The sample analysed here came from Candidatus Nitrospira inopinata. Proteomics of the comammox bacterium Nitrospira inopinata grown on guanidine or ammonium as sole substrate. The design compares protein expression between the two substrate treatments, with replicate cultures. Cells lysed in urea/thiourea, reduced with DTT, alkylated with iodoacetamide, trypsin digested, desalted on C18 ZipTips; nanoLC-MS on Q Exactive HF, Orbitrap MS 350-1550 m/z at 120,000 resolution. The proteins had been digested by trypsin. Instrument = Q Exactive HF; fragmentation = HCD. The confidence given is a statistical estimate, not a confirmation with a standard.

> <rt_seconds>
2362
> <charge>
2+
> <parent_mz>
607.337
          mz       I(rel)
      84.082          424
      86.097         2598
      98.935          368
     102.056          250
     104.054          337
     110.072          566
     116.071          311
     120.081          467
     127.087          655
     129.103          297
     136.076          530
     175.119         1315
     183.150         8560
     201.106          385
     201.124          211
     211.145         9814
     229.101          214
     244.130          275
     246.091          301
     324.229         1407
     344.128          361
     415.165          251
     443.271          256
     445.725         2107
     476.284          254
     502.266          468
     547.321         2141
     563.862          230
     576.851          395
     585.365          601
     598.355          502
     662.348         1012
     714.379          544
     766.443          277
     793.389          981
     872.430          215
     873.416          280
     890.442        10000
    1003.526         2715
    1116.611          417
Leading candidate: PILPMDASITR
Confidence in the match: firm, 99%
Molecular formula: C53H92N14O16S | Bonds covered: 8 of 10 | Protein: CRISPR-associated protein Csd2 (NITINOP_2581, A0A0S4KSV4) | Species: Candidatus Nitrospira
What each peak is:
m/z 175.119: y1
m/z 476.284: y4
m/z 547.321: y5
m/z 662.348: y6
m/z 793.389: y7
m/z 890.442: y8
m/z 445.725: y8^2
m/z 1003.526: y9
m/z 502.266: y9^2
m/z 1116.611: y10
m/z 211.145: b2
m/z 324.229: b3
m/z 872.430: y8-H2O
m/z 873.416: y8-NH3
m/z 183.150: a2
m/z 201.106: int. PM-CO
m/z 201.124: int. SI
m/z 229.101: int. PM
m/z 344.128: int. PMD
m/z 415.165: int. PMDA
m/z 86.097: immonium L/I
m/z 104.054: immonium M